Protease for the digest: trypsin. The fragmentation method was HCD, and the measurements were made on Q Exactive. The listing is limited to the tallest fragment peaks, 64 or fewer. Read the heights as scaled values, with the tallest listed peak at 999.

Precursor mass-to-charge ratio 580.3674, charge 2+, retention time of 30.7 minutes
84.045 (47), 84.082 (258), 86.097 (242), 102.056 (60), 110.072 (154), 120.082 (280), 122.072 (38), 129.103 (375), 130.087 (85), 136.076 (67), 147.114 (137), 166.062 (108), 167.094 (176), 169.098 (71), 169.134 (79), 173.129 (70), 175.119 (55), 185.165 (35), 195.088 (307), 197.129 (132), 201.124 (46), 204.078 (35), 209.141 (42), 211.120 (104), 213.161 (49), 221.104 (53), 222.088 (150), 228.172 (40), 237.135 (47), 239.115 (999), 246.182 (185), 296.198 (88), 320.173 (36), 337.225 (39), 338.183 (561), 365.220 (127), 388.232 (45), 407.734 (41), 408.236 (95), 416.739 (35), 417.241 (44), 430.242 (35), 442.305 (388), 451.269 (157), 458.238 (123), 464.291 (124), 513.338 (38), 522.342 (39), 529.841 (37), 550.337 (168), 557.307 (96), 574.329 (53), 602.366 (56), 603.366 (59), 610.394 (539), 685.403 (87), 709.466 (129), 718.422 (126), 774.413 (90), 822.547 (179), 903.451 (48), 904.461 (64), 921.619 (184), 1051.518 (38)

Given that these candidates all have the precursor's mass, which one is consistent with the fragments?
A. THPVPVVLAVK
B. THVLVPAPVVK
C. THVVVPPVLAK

THVLVPAPVVK, choice B. b and y ion matches: 5 for A, 14 for B and 6 for C.

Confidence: 99%
Peak assignments:
| m/z | ion |
|---|---|
| 147.114 | y1 |
| 246.182 | y2 |
| 442.305 | y4 |
| 513.338 | y5 |
| 610.394 | y6 |
| 709.466 | y7 |
| 822.547 | y8 |
| 921.619 | y9 |
| 529.841 | y10^2 |
| 239.115 | b2 |
| 338.183 | b3 |
| 451.269 | b4 |
| 550.337 | b5 |
| 718.422 | b7 |
| 129.103 | y1-H2O |
| 130.087 | y1-NH3 |
| 228.172 | y2-H2O |
| 221.104 | b2-H2O |
| 320.173 | b3-H2O |
| 211.120 | a2 |
| 522.342 | a5 |
| 169.098 | PA internal |
| 169.134 | VP-CO internal |
| 185.165 | VL-CO internal |
| 197.129 | VP internal |
| 209.141 | HV-CO internal |
| 213.161 | VL internal |
| 237.135 | HV internal |
| 296.198 | PVV internal |
| 365.220 | VPAP internal |
| 464.291 | PAPVV internal |
| 84.082 | imm. K-NH3 |
| 86.097 | imm. L/I |
| 110.072 | imm. H |
Looks chimeric with: TRAEVKFEGDTLVNR, 3+, precursor 578.98. Ions: y1 175.119, y3 388.232, b4 458.238, b5 557.307, y5 602.366, b6 685.403, y7 774.413, y8 903.451